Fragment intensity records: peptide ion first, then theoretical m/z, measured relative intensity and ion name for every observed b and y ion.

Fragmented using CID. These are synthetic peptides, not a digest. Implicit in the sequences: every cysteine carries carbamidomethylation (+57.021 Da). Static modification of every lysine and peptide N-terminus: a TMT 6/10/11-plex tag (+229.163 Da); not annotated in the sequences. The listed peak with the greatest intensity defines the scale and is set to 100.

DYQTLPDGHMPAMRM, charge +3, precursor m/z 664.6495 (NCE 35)
306.159	1	y2
345.197	4	b1
437.200	4	y3
465.709	15	y8^2
508.260	6	b2
523.222	1	y9^2
571.749	28	y10^2
605.290	100	y5
628.291	42	y11^2
636.319	10	b3
694.329	32	b10^2
736.330	32	y6
737.367	41	b4
778.374	3	b12^2
824.376	3	y14^2
843.895	3	b13^2
850.451	53	b5
873.389	5	y7
930.411	7	y8
1045.438	4	y9
1062.531	14	b7
1119.552	10	b8
1142.490	26	y10

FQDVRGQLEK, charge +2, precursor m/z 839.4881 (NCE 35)
376.276	17	y1
377.239	7	b1
505.318	15	y2
529.830	83	y7^2
587.333	49	b8^2
618.402	7	y3
620.324	88	b3
651.854	22	b9^2
719.393	5	b4
803.482	27	y5
875.494	12	b5
959.584	7	y6
1058.652	100	y7
1060.574	5	b7
1173.679	10	y8
1301.737	5	y9
1302.700	27	b9

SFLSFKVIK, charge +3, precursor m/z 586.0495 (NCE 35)
188.642	4	y1^2
317.202	19	b1
376.276	81	y1
464.271	32	b2
473.347	35	y4^2
489.360	58	y2
546.881	29	y5^2
577.355	45	b3
588.428	8	y3
590.397	19	y6^2
634.394	100	b7^2
646.939	31	y7^2
664.387	25	b4
690.936	67	b8^2
720.473	94	y8^2
811.455	10	b5
945.686	4	y4
1168.713	3	b6
1267.781	3	b7
1439.939	1	y8

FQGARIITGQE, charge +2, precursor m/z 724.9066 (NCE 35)
276.119	2	y2
333.140	2	y3
377.239	16	b1
395.232	20	b5^2
434.188	4	y4
451.774	8	b6^2
505.297	15	b2
508.316	8	b7^2
536.791	8	y10^2
547.272	2	y5
558.840	18	b8^2
562.319	7	b3
587.351	17	b9^2
633.356	11	b4
651.380	100	b10^2
660.356	90	y6
789.457	8	b5
816.457	5	y7
887.495	9	y8
902.541	4	b6
944.516	24	y9
1015.625	13	b7
1072.575	22	y10
1116.673	5	b8
1173.694	5	b9

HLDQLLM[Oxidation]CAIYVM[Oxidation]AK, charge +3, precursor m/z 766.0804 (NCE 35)
298.174	2	b3^2
347.212	5	y4^2
362.203	2	b4^2
367.229	2	b1
376.276	56	y1
418.745	1	b5^2
428.744	5	y5^2
447.313	37	y2
475.287	7	b6^2
480.313	1	b2
485.286	11	y6^2
520.804	3	y7^2
548.805	8	b7^2
594.348	83	y3
595.340	18	b3
600.820	5	y8^2
628.820	16	b8^2
664.339	49	b9^2
674.337	7	y9^2
693.417	45	y4
720.881	73	b10^2
723.399	8	b4
730.879	11	y10^2
787.421	4	y11^2
802.412	100	b11^2
836.483	5	b5
851.947	94	b12^2
856.480	63	y5
908.964	3	y13^2
925.464	64	b13^2
949.567	5	b6
960.983	47	b14^2
965.506	4	y14^2
969.564	19	y6
1040.601	5	y7
1096.602	3	b7
1200.632	2	y8
1256.633	2	b8
1327.670	3	b9
1347.667	1	y9
1440.754	8	b10
1603.817	2	b11

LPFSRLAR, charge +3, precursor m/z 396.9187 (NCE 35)
175.119	24	y1
180.124	2	y3^2
246.156	15	y2
258.174	3	y4^2
301.690	8	y5^2
343.254	100	b1
359.240	45	y3
375.224	10	y6^2
415.758	51	b5^2
423.751	81	y7^2
440.307	7	b2
472.300	17	b6^2
507.819	83	b7^2
587.375	34	b3
674.407	7	b4
830.509	2	b5
846.494	2	y7

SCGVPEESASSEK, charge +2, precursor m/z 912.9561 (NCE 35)
317.202	3	b1
376.276	8	y1
477.233	5	b2
505.318	3	y2
534.254	22	b3
592.350	5	y3
633.323	48	b4
679.382	7	y4
750.419	3	y5
837.452	14	y6
859.418	14	b6
966.494	9	y7
988.461	8	b7
1075.493	3	b8
1095.537	2	y8
1146.530	3	b9
1192.589	100	y9
1233.562	2	b10
1291.658	3	y10
1320.594	2	b11
1348.679	7	y11
1449.636	7	b12
1508.710	4	y12

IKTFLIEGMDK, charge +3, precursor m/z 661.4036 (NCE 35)
343.254	5	b1
350.760	7	b2^2
376.276	48	y1
401.284	16	b3^2
461.249	27	y6^2
474.818	96	b4^2
491.303	20	y2
517.791	33	y7^2
531.360	100	b5^2
587.902	69	b6^2
622.343	14	y3
641.849	2	y9^2
679.365	65	y4
680.934	48	b8^2
700.512	2	b2
746.454	12	b9^2
801.560	2	b3
803.968	58	b10^2
808.407	48	y5
820.478	15	y10^2
921.491	28	y6
948.628	5	b4
1034.575	11	y7
1061.712	9	b5
1174.796	4	b6
1181.644	2	y8
1282.691	2	y9
1303.839	1	b7

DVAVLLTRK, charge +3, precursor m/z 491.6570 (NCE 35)
317.216	4	y3^2
345.197	32	b1
373.758	7	y4^2
376.276	61	y1
430.300	7	y5^2
444.266	14	b2
479.834	25	y6^2
515.303	86	b3
549.348	36	b8^2
564.887	100	y8^2
614.371	100	b4
727.455	79	b5
840.539	14	b6
859.593	4	y5
941.587	4	b7
958.661	4	y6

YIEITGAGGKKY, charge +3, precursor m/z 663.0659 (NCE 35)
393.234	32	b1
448.802	5	y3^2
477.313	7	y4^2
505.824	20	y5^2
506.318	32	b2
539.339	12	y2
541.342	17	y6^2
569.853	39	y7^2
620.377	51	y8^2
635.360	51	b3
676.919	34	y9^2
724.929	17	b10^2
741.440	56	y10^2
748.444	22	b4
797.982	100	y11^2
849.492	12	b5
906.513	46	b6
953.618	5	y4
977.551	10	b7
1010.640	17	y5
1034.572	5	b8
1081.677	7	y6
1138.698	10	y7
1239.746	10	y8

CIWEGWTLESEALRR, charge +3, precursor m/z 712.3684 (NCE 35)
258.174	8	y4^2
322.696	1	y5^2
331.220	3	y2
366.212	15	y6^2
390.201	21	b1
430.733	3	y7^2
444.304	3	y3
487.275	7	y8^2
503.285	23	b2
515.341	10	y4
537.799	7	y9^2
630.838	7	y10^2
644.384	5	y5
659.349	33	y11^2
689.364	23	b3
723.870	4	y12^2
731.416	11	y6
816.910	29	y13^2
818.407	59	b4
860.458	7	y7
873.452	34	y14^2
875.428	48	b5
973.543	7	y8
980.993	100	b14^2
1061.508	16	b6
1074.590	3	y9
1162.555	14	b7
1275.639	3	b8
1404.682	8	b9
1620.757	3	b11